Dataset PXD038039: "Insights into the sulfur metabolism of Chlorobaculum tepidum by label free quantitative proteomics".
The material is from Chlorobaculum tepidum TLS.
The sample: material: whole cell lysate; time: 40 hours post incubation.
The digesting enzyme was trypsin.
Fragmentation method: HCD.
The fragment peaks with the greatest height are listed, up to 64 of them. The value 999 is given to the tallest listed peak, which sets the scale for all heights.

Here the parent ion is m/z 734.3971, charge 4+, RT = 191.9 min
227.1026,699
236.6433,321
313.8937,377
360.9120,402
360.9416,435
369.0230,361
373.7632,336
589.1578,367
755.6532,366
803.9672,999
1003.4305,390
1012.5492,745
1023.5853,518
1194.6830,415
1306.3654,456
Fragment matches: y15++ at 803.9672, y9+ at 1012.5492, y20++ at 1023.5853
Match: WSFELPEPGIATPLASLLSTVDHAVRK [weak]